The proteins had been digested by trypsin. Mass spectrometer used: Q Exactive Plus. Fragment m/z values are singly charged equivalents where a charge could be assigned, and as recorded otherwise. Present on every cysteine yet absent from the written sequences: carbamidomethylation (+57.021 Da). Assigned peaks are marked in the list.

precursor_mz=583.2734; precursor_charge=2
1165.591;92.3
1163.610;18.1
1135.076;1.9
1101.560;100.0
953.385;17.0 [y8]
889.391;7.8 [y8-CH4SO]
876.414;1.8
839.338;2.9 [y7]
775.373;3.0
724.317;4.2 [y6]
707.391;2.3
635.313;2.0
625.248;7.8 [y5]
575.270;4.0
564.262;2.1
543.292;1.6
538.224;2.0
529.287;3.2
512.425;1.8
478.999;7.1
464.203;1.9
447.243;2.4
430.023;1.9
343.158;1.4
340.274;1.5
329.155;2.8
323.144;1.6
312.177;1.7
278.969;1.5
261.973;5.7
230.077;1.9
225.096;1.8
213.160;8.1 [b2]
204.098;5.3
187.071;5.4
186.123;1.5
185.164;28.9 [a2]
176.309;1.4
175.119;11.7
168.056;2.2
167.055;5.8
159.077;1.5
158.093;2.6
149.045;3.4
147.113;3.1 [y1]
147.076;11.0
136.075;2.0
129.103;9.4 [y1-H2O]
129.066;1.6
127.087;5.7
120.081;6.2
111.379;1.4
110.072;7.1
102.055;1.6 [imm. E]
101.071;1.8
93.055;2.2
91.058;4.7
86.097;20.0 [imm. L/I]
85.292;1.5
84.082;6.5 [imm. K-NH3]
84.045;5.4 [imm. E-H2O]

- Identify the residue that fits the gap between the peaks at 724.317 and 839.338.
  Difference 115.021, in line with aspartate (D) (residue mass 115.027).

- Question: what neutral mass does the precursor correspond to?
  The expression (m/z − 1.00728) × 2 evaluates to 1164.532 Da.

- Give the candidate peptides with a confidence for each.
  VINDVSEM(+15.99)DK
Confidence in the match: secure

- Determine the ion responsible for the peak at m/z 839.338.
  m/z 839.338 is due to y7, that is, the last 7 residues (DVSEMDK), charge 1+.

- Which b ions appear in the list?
  b2.

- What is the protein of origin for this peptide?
  Phosphoenolpyruvate synthase (ppsA, Q02KR1), residues 373 to 382.

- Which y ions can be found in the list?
  y1, y5, y6, y7 and y8.